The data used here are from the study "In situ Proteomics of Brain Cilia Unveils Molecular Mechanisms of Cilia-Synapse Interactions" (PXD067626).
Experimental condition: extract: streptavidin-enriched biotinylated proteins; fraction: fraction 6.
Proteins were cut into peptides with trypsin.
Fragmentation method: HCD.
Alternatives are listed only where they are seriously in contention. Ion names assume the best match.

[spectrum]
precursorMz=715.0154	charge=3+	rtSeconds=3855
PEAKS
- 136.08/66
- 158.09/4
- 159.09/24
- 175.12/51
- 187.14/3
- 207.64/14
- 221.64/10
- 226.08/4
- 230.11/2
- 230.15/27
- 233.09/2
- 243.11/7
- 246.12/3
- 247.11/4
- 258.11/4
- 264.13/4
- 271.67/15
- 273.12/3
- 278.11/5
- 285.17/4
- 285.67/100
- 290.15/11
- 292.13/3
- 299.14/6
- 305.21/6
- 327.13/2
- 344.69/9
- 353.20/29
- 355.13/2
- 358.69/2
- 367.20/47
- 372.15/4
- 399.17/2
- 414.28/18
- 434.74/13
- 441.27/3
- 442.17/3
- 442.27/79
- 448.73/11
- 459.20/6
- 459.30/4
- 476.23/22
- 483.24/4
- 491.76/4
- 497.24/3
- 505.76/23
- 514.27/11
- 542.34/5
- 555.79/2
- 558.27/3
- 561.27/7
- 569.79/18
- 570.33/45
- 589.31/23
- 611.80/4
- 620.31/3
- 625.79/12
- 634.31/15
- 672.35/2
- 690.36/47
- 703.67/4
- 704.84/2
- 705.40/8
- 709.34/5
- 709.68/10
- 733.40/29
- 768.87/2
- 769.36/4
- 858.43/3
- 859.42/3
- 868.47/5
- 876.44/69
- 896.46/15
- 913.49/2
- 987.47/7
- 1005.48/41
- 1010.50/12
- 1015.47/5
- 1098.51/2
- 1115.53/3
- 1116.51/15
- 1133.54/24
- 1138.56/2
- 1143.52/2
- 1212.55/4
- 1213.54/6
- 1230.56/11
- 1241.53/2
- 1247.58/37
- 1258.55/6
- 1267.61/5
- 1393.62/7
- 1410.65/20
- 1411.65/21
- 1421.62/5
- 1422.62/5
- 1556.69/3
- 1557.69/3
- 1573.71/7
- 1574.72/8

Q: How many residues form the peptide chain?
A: Its length is 13 residues.

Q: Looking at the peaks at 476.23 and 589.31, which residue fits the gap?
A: Observed 113.08, residue mass 113.08, matched to leucine or isoleucine (L/I).

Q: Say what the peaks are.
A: y1+ +R = 175.12, y2+ +D = 290.15, y3+ +W = 476.23, y4+ +L = 589.31, y5+ +T = 690.36, y6+ +W = 876.44, y7+ +E = 1005.48, y8+ +Q = 1133.54, y9+ +N = 1247.58, y10+ +Y = 1410.65, y11+ +Y = 1573.71, b1+ +(tmtpro)-H = 442.27, b1++ = 221.64, b2+ +Q = 570.33, b2++ = 285.67, b3+ +Y = 733.40, b3++ = 367.20, b4+ +Y = 896.46, b4++ = 448.73, b5+ +N = 1010.50, b5++ = 505.76, b6+ +Q = 1138.56, b6++ = 569.79, b7+ +E = 1267.61, b7++ = 634.31, y1-NH3+ = 158.09, y2-NH3+ = 273.12, y3-NH3+ = 459.20, y5-H2O+ = 672.35, y6-H2O+ = 858.43, y6-NH3+ = 859.42, y7-H2O+ = 987.47, y8-H2O+ = 1115.53, y8-NH3+ = 1116.51, y8-H2O++ = 558.27, y9-NH3+ = 1230.56, y10-NH3+ = 1393.62, y11-NH3+ = 1556.69, b3-NH3++ = 358.69, b5-NH3++ = 497.24, b6-NH3++ = 561.27, b7-NH3++ = 625.79, b9-H2O++ = 768.87, a1+ = 414.28, a2+ = 542.34, a3+ = 705.40, a4+ = 868.47, parent-NH3+++ = 709.34, QE-CO internal = 230.11, NQ internal = 243.11, QE internal = 258.11, QY-CO internal = 264.13, YN internal = 278.11, QY internal = 292.13, YY-CO internal = 299.14, YY internal = 327.13, NQE internal = 372.15, imm Y = 136.08, imm W = 159.09, intact tag = 305.21, parent-NH3+++ isotope = 709.68, b9-H2O++ isotope = 769.36, y10+ isotope = 1411.65, y11-NH3+ isotope = 1557.69, y11+ isotope = 1574.72

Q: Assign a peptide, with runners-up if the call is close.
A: (tmtpro)-HQYYNQEWTLWDR, high, 99%

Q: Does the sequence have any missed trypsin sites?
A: None present.

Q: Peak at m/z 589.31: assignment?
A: m/z: 589.31 | Ion: y4+ | Description: the last 4 residues (LWDR), charge 1+